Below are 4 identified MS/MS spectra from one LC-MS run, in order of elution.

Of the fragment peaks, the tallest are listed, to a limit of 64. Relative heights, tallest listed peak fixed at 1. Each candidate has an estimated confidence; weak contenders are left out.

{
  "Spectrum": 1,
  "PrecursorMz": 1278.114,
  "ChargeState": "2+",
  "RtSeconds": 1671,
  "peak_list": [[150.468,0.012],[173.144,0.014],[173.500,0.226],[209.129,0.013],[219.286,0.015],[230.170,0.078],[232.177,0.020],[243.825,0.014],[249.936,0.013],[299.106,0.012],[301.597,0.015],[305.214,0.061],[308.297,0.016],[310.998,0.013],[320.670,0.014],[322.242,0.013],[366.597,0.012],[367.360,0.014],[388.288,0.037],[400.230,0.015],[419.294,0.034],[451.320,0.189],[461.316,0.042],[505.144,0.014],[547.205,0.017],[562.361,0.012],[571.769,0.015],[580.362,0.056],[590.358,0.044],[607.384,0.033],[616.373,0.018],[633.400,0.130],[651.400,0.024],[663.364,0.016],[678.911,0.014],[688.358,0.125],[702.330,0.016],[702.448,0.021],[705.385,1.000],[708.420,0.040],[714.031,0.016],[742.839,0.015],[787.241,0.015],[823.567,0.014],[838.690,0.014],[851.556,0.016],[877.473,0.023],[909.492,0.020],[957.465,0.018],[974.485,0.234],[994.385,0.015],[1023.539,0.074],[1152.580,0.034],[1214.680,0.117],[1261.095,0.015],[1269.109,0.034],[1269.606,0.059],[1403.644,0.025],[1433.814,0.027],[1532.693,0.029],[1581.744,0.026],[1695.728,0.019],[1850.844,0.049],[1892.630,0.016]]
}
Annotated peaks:
451.320: y1
580.362: y2
651.400: y3
708.420: y4
909.492: y7
1023.539: y9
1152.580: y10
1581.744: y13
1850.844: y16
461.316: b1
590.358: b2
705.385: b3
974.485: b6
1403.644: b9
702.330: b9(2+)
1532.693: b10
688.358: b3-NH3
957.465: b6-NH3
562.361: a2
1269.109: precursor-H2O(2+)
1269.606: precursor-NH3(2+)
305.214: intact tag
Peptide call: (+304.21)-REDPGDNWEEGGGGSGAEK(+304.21) (prob. 99%)
PTMs: a TMTpro tag on the N-terminus and a TMTpro tag on K19 | From protein: Protein CDV3 homolog (Cdv3, Q5XIM5) | Species: Rattus norvegicus | Stretches of unproven order: P4-D6, N7-E9, G13-S15

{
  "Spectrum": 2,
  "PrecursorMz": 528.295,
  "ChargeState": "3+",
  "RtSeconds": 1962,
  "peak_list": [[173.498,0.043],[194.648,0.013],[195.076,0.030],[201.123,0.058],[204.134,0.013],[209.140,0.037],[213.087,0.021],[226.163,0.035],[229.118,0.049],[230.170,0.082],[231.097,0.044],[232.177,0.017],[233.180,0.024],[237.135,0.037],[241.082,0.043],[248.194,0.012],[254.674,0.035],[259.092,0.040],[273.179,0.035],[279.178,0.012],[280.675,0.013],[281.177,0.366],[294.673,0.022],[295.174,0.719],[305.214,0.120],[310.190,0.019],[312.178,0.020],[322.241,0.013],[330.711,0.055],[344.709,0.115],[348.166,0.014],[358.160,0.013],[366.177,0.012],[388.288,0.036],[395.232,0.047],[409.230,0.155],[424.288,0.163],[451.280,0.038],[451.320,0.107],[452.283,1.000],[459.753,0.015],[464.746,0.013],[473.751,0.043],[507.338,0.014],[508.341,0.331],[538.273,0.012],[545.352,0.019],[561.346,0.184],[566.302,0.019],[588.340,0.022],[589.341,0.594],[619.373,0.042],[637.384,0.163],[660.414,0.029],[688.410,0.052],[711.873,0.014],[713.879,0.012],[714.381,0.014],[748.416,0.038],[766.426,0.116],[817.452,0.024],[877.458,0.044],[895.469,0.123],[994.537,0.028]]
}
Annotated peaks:
451.320: y1
226.163: y1(2+)
508.341: y2
254.674: y2(2+)
637.384: y3
766.426: y4
895.469: y5
994.537: y6
566.302: y7(2+)
452.283: b1
589.341: b2
295.174: b2(2+)
688.410: b3
344.709: b3(2+)
817.452: b4
409.230: b4(2+)
473.751: b5(2+)
538.273: b6(2+)
619.373: y3-H2O
310.190: y3-H2O(2+)
748.416: y4-H2O
877.458: y5-H2O
464.746: b5-H2O(2+)
424.288: a1
561.346: a2
660.414: a3
201.123: int(VE-CO)
209.140: int(HV-CO)
229.118: int(VE)
231.097: int(EE-CO)
237.135: int(HV)
241.082: int(EE-H2O)
259.092: int(EE)
348.166: int(HVE-H2O)
358.160: int(VEE)
366.177: int(HVE)
305.214: intact tag
Peptide call: (+304.21)-FHVEEEGK(+304.21) (prob. 99%)
PTMs: a TMTpro tag on the N-terminus and a TMTpro tag on K8 | Stretches of unproven order: none

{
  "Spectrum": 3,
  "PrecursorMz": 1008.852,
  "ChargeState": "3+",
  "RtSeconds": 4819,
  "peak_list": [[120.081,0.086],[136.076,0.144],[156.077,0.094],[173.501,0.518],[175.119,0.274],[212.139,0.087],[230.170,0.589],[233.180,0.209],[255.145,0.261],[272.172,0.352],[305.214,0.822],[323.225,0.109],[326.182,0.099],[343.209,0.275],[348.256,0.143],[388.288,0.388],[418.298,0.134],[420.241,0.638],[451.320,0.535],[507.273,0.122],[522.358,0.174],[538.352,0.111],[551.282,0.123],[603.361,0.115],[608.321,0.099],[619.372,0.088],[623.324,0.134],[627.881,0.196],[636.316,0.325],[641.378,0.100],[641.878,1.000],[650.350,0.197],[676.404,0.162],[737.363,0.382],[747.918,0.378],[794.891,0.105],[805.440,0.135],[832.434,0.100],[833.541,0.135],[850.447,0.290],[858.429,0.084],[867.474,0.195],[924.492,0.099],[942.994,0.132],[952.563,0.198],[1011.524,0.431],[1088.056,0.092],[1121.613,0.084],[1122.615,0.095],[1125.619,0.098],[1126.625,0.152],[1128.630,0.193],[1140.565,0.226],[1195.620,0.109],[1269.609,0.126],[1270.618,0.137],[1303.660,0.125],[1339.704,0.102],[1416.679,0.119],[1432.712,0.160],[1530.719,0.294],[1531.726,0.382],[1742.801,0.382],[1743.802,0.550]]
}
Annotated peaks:
175.119: y1
272.172: y2
343.209: y3
603.361: y5
867.474: y7
924.492: y8
1011.524: y9
1140.565: y10
1269.609: y11
1416.679: y12
1530.719: y13
1742.801: y15
1088.056: y16(2+)
420.241: b1
507.273: b2
636.316: b3
737.363: b4
850.447: b5
641.878: b6(2+)
747.918: b8(2+)
942.994: b11(2+)
255.145: y2-NH3
326.182: y3-NH3
832.434: b5-H2O
608.321: a3
120.081: imm(F)
136.076: imm(Y)
305.214: intact tag
1270.618: y11 13C
1531.726: y13 13C
1743.802: y15 13C
Peptide call: (+304.21)-DSETLK(+304.21)PDNFEESGYTFIAPR (prob. 99%)
PTMs: a TMTpro tag on the N-terminus and a TMTpro tag on K6 | From protein: Voltage-dependent calcium channel subunit alpha-2/delta-1 (Cacna2d1, P54290) | Species: Rattus norvegicus | Stretches of unproven order: P7-D8, Y15-T16, F17-I18

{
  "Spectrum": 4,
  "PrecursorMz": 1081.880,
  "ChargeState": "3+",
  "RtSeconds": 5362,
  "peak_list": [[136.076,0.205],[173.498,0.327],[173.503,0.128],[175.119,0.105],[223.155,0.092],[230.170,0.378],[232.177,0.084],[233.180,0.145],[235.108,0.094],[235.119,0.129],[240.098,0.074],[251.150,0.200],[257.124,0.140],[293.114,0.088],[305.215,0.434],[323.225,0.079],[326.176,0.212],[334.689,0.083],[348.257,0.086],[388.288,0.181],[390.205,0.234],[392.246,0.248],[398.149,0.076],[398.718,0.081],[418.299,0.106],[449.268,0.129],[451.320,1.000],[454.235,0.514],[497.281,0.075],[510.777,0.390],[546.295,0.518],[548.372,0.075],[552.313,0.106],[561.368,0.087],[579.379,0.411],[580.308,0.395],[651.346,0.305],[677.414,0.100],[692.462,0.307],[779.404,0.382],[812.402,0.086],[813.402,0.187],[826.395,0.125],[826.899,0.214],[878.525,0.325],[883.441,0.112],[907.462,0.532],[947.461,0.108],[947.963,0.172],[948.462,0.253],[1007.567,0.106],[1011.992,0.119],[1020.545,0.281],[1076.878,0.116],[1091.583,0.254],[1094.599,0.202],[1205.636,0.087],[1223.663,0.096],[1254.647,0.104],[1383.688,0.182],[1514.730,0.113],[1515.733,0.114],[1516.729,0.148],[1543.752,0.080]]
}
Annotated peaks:
451.320: y1
579.379: y2
692.462: y3
878.525: y5
1007.567: y6
1094.599: y7
392.246: b1
449.268: b2
580.308: b3
651.346: b4
779.404: b5
907.462: b6
1020.545: b7
1091.583: b8
1254.647: b9
1383.688: b10
1514.730: b11
826.395: b12(2+)
947.461: b14(2+)
561.368: y2-H2O
1205.636: y8-NH3
552.313: a3
223.155: int(HL-CO)
235.108: int(AY)
251.150: int(HL)
257.124: int(QQ)
293.114: int(YE)
398.149: int(EMH)
136.076: imm(Y)
305.215: intact tag
826.899: b12(2+) 13C
947.963: b14(2+) 13C
948.462: b14(2+) 13C2
1515.733: b11 13C
1516.729: b11 13C2
Peptide call: (+304.21)-SGMAQQIAYEMHLEQQSEGELQK(+304.21) (prob. 99%)
PTMs: a TMTpro tag on the N-terminus and a TMTpro tag on K23 | Stretches of unproven order: L13-E14, G19-E20

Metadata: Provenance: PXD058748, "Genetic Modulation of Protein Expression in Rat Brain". The sample was taken from Rattus norvegicus. Sample details: material: whole brain. enzyme=trypsin. Fragmentation by HCD; spectra measured on Orbitrap Fusion.